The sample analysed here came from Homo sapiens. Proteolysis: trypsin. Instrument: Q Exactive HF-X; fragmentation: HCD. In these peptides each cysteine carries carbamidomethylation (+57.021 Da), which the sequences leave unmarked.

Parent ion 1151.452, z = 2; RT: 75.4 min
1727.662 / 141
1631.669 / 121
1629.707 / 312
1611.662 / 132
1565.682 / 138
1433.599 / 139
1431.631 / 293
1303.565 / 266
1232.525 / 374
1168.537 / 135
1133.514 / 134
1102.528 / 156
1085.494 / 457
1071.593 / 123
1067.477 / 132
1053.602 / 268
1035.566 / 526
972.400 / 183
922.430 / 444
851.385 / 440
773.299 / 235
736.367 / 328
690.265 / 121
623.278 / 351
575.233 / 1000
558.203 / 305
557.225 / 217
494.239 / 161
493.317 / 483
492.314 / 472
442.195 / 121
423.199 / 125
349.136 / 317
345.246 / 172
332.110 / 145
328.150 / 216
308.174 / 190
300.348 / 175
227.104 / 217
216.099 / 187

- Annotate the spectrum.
  y3 (349.136), y5 (575.233), y6 (690.265), b3 (308.174), b4 (423.199), b5 (494.239), b6 (623.278), b7 (736.367), b8 (851.385), b9 (922.430), b10 (1085.494), b11 (1232.525), b12 (1303.565), b13 (1431.631), b15 (1727.662), y3-NH3 (332.110), y5-H2O (557.225), y5-NH3 (558.203), y7-H3PO4 (773.299), y9-H3PO4 (972.400), b10-H2O (1067.477), b11-CH4SO (1168.537), b15-H3PO4 (1629.707), int(TN) (216.099), int(PE) (227.104), int(PET) (328.150), int(PETN) (442.195)

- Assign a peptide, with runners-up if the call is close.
  GHLDAELDAYM[+15.9949]AQT[+79.9663]DPETND
P(correct): 99%

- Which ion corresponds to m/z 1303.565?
  m/z 1303.565, ion b12, the first 12 residues (GHLDAELDAYMA), charge 1+.

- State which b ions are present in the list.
  b3, b4, b5, b6, b7, b8, b9, b10, b11, b12, b13 and b15.

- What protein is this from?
  Chromatin target of PRMT1 protein (CHTOP, Q9Y3Y2), residues 229 to 248.

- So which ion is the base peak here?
  What appears at m/z 575.233 is y5, namely the last 5 residues (PETND), charge 1+.